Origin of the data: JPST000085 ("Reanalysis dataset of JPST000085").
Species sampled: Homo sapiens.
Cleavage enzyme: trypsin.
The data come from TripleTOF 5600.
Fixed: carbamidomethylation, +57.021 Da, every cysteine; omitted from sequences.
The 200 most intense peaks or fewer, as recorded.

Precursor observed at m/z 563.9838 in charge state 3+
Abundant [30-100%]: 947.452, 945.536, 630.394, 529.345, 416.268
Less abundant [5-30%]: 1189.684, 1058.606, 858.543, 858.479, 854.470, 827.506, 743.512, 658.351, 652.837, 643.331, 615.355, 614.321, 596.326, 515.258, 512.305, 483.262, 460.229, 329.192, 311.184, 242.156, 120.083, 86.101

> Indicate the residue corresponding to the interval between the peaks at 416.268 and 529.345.
The peaks are 113.077 apart, matching leucine or isoleucine (L/I) with residue mass 113.084.

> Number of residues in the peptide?
Number of residues: 15.

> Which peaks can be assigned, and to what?
416.268 (y3); 483.262 (b5-H2O); 529.345 (y4); 630.394 (y5); 945.536 (y8); 947.452 (b9); 1058.606 (y9)

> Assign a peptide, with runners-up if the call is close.
ATLSQMLSDLTLQLR (confidence 0.99)